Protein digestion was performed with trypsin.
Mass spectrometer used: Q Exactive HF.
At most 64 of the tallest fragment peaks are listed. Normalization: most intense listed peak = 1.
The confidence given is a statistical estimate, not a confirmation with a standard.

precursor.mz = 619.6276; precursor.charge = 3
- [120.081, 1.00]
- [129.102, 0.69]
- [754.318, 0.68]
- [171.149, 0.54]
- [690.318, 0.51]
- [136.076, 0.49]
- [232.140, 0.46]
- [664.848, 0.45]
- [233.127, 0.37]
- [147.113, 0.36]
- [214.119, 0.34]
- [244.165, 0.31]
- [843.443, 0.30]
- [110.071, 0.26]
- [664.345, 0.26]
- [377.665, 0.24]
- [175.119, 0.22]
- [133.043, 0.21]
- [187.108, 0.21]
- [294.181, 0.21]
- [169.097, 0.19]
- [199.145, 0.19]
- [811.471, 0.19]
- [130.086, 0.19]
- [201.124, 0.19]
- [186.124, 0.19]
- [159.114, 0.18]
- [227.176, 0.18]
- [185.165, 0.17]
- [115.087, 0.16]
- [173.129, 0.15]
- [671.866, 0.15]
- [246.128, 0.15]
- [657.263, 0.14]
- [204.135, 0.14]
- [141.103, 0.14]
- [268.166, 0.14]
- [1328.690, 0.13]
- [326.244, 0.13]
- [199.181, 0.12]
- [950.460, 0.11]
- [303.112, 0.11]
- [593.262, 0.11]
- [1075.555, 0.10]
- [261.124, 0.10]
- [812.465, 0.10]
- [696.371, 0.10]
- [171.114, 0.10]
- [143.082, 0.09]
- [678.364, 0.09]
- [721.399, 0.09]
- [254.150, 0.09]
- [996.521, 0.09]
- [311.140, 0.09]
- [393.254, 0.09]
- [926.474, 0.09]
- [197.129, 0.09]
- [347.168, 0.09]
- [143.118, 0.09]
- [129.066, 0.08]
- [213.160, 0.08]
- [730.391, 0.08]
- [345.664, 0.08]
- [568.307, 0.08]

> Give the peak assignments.
y1 = 175.12 | y2 = 232.14 | y3 = 347.17 | y5 = 657.26 | y6 = 754.32 | y6 2+ = 377.67 | b2 = 186.12 | b6 = 696.37 | b7 = 843.44 | y6-CH4SO = 690.32 | y6-CH4SO 2+ = 345.66 | b2-NH3 = 169.10 | b6-H2O = 678.36 | F immonium = 120.08 | Y immonium = 136.08

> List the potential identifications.
1) GKYFVTFPYPYM[Oxidation]N[Deamidated]GR 0.98